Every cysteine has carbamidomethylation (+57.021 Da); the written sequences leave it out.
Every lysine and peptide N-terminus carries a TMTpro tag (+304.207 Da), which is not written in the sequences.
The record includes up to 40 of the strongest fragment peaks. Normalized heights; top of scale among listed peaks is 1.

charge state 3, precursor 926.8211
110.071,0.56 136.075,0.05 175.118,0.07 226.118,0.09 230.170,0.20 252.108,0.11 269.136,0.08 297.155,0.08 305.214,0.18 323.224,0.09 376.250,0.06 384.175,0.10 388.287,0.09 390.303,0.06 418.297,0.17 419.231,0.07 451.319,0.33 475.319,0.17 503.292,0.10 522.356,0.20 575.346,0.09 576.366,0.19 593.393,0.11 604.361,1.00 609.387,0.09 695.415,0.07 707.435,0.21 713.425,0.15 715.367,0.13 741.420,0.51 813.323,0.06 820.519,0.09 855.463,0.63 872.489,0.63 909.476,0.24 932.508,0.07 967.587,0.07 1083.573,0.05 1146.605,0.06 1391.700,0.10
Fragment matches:
m/z 175.118: y1 +R
m/z 503.292: y4 +TQV
m/z 715.367: y6 +PD
m/z 909.476: y8 +PP
m/z 1391.700: y12
m/z 376.250: b1 +A
m/z 575.346: b3 +AQ
m/z 932.508: b6 +TQQ
m/z 1146.605: b8 +VD
m/z 305.214: cleaved tag
Likeliest peptide: AAQTQQVDLQPQAWPPPDTQVR
ID confidence: 90%
Modified residues: only the fixed ones; Theoretical neutral mass: 2777.4421 Da; Share of listed intensity explained: 15%; Bonds covered: 9 of 21; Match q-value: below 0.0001; Protein: KN motif and ankyrin repeat domain-containing protein 2 (Kank2, Q8BX02); Protein's organism: Mus musculus; Measured neutral mass: 2777.441 Da; Residues the ladder does not order: A2-Q3, T4-Q6, V7-D8, L9-Q10, P11-W14, P17-D18, T19-V21

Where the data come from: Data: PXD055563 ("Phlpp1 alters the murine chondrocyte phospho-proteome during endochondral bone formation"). The biological source of the sample is Mus musculus. Experimental condition: material: chondrocytes; extract: total protein (unenriched); fraction: 09. The protease here was trypsin. The measurements were made on Orbitrap Fusion Lumos.